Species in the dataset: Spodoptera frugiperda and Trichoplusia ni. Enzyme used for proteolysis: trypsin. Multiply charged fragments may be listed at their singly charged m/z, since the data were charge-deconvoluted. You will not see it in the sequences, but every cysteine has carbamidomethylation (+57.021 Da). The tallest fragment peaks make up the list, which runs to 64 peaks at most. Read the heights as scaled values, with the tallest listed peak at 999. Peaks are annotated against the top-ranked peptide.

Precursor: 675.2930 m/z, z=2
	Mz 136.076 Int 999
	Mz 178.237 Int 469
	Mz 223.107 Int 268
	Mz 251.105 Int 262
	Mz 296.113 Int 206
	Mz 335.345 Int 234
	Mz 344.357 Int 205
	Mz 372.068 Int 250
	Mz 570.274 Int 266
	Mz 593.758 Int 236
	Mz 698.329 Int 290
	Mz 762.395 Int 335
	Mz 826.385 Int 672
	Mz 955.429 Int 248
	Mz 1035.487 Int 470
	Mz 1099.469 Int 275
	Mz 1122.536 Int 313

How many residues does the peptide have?
Residues: 12.

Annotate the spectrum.
y4 570.27
y5 698.33
y7 826.39
y8 955.43
y10 1099.47
y11²⁺ 593.76
b2 251.11
y10-CH4SO 1035.49
a2 223.11
immonium Y 136.08

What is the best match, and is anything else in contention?
- YSSGEGAQFM(ox)TR, 99%

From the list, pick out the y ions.
y4, y5, y7, y8, y10 and y11.

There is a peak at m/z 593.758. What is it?
m/z 593.758 corresponds to y11²⁺, i.e. the last 11 residues (SSGEGAQFMTR), charge 2+.

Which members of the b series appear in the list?
b2.

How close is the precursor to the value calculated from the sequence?
The calculated m/z comes out at 675.2932, for an error of -0.2 ppm.